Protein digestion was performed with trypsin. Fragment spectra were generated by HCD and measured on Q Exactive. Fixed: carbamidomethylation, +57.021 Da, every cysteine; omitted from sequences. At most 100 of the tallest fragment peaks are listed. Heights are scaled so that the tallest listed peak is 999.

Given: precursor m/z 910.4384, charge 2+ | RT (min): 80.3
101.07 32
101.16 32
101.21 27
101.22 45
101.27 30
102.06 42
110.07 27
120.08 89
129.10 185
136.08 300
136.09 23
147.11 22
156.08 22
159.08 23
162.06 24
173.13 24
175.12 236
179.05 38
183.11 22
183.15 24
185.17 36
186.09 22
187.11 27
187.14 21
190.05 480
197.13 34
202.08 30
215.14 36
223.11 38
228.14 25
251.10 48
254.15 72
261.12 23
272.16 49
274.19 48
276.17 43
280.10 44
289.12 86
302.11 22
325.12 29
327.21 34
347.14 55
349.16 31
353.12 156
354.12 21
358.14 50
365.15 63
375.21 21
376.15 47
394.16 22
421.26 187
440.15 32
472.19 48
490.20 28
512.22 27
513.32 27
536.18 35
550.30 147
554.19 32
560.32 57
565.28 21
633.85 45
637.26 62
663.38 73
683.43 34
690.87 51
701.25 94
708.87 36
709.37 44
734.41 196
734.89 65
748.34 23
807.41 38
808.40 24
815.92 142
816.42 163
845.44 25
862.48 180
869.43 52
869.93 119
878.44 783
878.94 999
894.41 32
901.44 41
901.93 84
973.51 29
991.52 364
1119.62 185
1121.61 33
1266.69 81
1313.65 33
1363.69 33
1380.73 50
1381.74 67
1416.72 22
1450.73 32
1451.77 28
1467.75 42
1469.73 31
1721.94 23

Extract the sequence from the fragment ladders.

Precursor: m/z 910.4384; charge: 2+; neutral mass: 1818.862 Da.

Stepping through the y ions from the C-terminus, beginning from water plus a proton (19.018):
y1 175.12: +156.10 = R
y2 274.19: +99.07 = V
y3 421.26: +147.07 = F
y4 550.30: +129.04 = E
y5 663.38: +113.08 = L/I
y6 734.41: +71.03 = A
y7 862.48: +128.07 = Q
y8 991.52: +129.04 = E
y9 1119.62: +128.10 = K
y10 1266.69: +147.07 = F
y11 1380.73: +114.04 = N
y12 1467.75: +87.02 = S
Last y ion to MH+: 352.12 = an unread stretch

Start at 1.007 (a proton) and follow the b series from the N-terminus:
b1 190.05: +189.04 = M(+15.99) with the terminal +42.01
b2 353.12: +163.07 = Y
b3 440.15: +87.03 = S
b4 554.19: +114.04 = N
b5 701.25: +147.06 = F

The peptide comes out as [+42.0106]-M[+15.9949]YSNFKEQAIEFVR, calculated mass 1818.861 Da. The steps do not tell L from I, so the letters chosen there are not shown by the ladders.

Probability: 0.99
Ions assigned: [(175.12, "y1"), (274.19, "y2"), (421.26, "y3"), (550.30, "y4"), (663.38, "y5"), (734.41, "y6"), (862.48, "y7"), (991.52, "y8"), (1119.62, "y9"), (560.32, "y9^2"), (1266.69, "y10"), (633.85, "y10^2"), (1380.73, "y11"), (690.87, "y11^2"), (1467.75, "y12"), (815.92, "y13^2"), (190.05, "b1"), (353.12, "b2"), (440.15, "b3"), (554.19, "b4"), (701.25, "b5"), (845.44, "y7-17"), (973.51, "y8-18"), (1363.69, "y11-17"), (1450.73, "y12-17"), (807.41, "y13-17^2"), (289.12, "b2-64"), (376.15, "b3-64"), (490.20, "b4-64"), (536.18, "b4-18"), (637.26, "b5-64"), (162.06, "a1"), (325.12, "a2"), (878.44, "p-64^2"), (901.44, "p-18^2"), (901.93, "p-17^2"), (202.08, "internal SN"), (223.11, "internal YS-28"), (251.10, "internal YS"), (276.17, "internal FK"), (512.22, "internal YSNF"), (101.07, "immonium Q"), (102.06, "immonium E"), (120.08, "immonium F"), (136.08, "immonium Y"), (816.42, "y13^2 13C"), (878.94, "p-64^2 13C")]